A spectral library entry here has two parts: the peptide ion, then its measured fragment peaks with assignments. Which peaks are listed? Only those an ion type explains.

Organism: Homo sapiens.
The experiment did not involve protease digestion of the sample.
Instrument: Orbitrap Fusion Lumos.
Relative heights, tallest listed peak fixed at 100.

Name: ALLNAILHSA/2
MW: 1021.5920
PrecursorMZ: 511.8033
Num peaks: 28
110.072 5 imm. H
157.134 62 a(2)
185.129 52 b(2)
199.181 5 int. LL-CO
227.176 4 int. LL
228.135 12 int. LN
251.151 9 int. LH
296.136 5 y(3)-H2O
298.213 9 b(3)
299.172 11 int. LNA
314.147 35 y(3)
364.236 4 int. ILH
395.230 4 b(4)-NH3
409.221 6 y(4)-H2O
412.257 12 b(4)
427.231 31 y(4)
435.273 5 int. AILH
483.294 6 b(5)
522.305 5 y(5)-H2O
540.316 25 y(5)
593.343 3 y(6)-H2O
611.353 43 y(6)
707.386 6 y(7)-H2O
708.370 8 y(7)-NH3
725.397 92 y(7)
820.471 5 y(8)-H2O
821.457 9 y(8)-NH3
838.481 100 y(8)
Confidence: 99%

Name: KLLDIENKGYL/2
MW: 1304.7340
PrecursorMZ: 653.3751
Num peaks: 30
136.076 4 imm. Y
193.098 2 int. GY-CO
221.093 1 int. GY
242.187 3 b(2)
243.146 1 int. NK
295.166 3 y(2)
337.261 1 b(3)-H2O
355.271 3 b(3)
470.299 4 b(4)
480.283 2 y(4)
583.383 4 b(5)
594.327 3 y(5)
705.359 2 y(6)-H2O
712.425 2 b(6)
723.370 4 y(6)
826.469 4 b(7)
836.454 6 y(7)
933.471 4 y(8)-H2O
951.481 9 y(8)
954.564 5 b(8)
993.576 4 b(9)-H2O
994.562 1 b(9)-NH3
1011.586 10 b(9)
1046.554 3 y(9)-H2O
1064.565 18 y(9)
1146.655 15 a(10)
1157.626 1 b(10)-NH3
1174.649 12 b(10)
1177.650 9 y(10)
1305.746 100 parent
Confidence: 99%

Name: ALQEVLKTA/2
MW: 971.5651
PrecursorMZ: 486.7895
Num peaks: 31
101.071 15 imm. Q
157.134 84 a(2)
185.129 33 b(2)
191.103 27 y(2)
230.114 3 int. QE-CO
242.151 6 int. LQ
242.187 25 int. LK
258.109 15 int. QE
301.188 6 y(3)-H2O
313.188 16 b(3)
319.199 44 y(3)
341.256 4 int. VLK
357.178 19 int. QEV
371.194 3 int. LQE
414.273 6 y(4)-H2O
432.283 29 y(4)
442.231 18 b(4)
442.268 4 b(8)++
442.304 4 int. VLKT
470.262 12 int. LQEV
470.299 5 int. EVLK
513.305 3 a(5)
531.352 29 y(5)
541.300 18 b(5)
642.384 17 y(6)-H2O
654.384 10 b(6)
660.395 53 y(6)
770.444 100 y(7)-H2O
771.428 35 y(7)-NH3
788.454 81 y(7)
883.527 4 b(8)
Confidence: 99%

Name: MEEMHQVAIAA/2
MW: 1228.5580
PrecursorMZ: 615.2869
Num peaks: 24
102.055 1 imm. E
104.053 2 imm. M
110.072 1 imm. H
157.134 3 int. AI-CO
161.093 18 y(2)
185.129 5 int. AI
233.096 2 a(2)
261.091 3 b(2)
274.177 1 y(3)
436.232 1 int. HQVA
630.240 2 a(5)
658.235 4 b(5)
786.294 19 b(6)
857.368 12 a(7)
885.362 32 b(7)
928.405 12 a(8)
938.390 3 b(8)-H2O
939.375 2 b(8)-NH3
956.399 100 b(8)
1041.488 8 a(9)
1052.461 1 b(9)-NH3
1069.483 28 b(9)
1140.520 2 b(10)
1229.575 2 parent
Confidence: 99%

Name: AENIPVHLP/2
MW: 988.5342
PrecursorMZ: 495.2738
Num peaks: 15
110.072 20 imm. H
116.071 13 y(1)
173.093 42 a(2)
201.088 60 b(2)
281.672 7 y(5)++
315.131 97 b(3)
334.188 43 int. PVH
350.220 4 int. VHL
366.215 19 y(3)
400.220 20 a(4)
428.215 7 b(4)
447.273 94 y(4)-H2O
465.282 5 y(4)
562.336 100 y(5)
789.465 29 y(7)
Confidence: 99%